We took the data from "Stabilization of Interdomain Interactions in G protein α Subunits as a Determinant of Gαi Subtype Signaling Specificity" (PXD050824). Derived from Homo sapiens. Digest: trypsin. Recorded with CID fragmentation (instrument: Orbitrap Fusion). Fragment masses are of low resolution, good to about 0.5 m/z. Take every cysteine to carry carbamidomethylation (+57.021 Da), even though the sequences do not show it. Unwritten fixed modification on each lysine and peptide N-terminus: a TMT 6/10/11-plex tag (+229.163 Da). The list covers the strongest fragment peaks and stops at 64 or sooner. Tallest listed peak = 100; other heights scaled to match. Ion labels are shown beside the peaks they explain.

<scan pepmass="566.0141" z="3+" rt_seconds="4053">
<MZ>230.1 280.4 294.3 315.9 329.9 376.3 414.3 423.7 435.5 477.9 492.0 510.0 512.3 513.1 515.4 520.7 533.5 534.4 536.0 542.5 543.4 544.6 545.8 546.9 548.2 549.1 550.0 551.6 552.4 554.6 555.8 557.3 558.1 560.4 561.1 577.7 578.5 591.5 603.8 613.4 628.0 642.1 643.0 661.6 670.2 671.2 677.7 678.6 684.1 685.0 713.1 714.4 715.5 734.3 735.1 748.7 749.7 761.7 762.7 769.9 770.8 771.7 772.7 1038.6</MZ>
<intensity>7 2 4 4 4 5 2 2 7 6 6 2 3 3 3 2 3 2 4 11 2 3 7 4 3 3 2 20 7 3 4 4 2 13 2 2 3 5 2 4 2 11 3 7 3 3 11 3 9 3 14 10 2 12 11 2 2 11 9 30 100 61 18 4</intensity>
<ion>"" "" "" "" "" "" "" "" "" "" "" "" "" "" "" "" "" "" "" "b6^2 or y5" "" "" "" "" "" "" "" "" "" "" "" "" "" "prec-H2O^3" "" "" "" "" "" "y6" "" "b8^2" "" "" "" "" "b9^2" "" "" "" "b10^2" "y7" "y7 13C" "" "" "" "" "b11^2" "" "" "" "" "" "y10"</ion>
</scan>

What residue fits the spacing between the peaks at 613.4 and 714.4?
A gap of 101.0 fits threonine (T), residue mass 101.0.

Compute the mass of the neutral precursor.
The value is 1695.020 Da, the product of (m/z − 1.00728) and 3.

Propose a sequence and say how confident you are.
KAPNLTAQAAPR (99%)

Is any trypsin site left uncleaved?
n = 1; after K1.

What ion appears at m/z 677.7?
What appears at m/z 677.7 is b9^2, namely the first 9 residues (KAPNLTAQA), charge 2+.

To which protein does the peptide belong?
N-alpha-acetyltransferase 80 (NAA80, Q93015), residues 223 to 234.